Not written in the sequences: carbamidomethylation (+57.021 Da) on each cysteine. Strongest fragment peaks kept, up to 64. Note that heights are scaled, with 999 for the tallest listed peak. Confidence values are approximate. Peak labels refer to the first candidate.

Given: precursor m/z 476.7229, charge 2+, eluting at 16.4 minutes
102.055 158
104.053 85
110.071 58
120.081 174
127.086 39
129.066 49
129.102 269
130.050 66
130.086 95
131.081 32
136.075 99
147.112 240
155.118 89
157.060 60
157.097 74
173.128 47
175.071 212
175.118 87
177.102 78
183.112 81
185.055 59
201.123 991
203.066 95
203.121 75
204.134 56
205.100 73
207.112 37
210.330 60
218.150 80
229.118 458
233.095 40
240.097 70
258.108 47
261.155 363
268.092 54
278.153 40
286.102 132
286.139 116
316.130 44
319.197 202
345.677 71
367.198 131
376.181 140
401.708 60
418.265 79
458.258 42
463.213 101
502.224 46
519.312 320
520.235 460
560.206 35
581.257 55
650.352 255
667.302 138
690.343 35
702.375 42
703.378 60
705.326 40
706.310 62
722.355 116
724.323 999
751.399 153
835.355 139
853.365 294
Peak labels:
724.323	y(7)
201.123	a(2)
520.235	b(5)
229.118	b(2)
129.102	y(1)-H2O
147.112	y(1)
120.081	imm F
102.055	a(1)
667.302	y(6)
286.139	b(3)
130.086	y(1)-NH3
157.097	int VG
706.310	y(7)-H2O
502.224	b(5)-H2O
Proposed peptide: EVGFSNGDK
How sure: low
Other possibilities: VEGFSNGDK - low
Two adjacent residues could be the other way round.

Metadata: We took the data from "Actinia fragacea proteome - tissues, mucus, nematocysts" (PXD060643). Source species: Actinia fragacea. Sample details: material: nematocysts; extract: SDT buffer protein extract, trypsin digest. Protease: trypsin. Mass spectrometer: Q Exactive HF.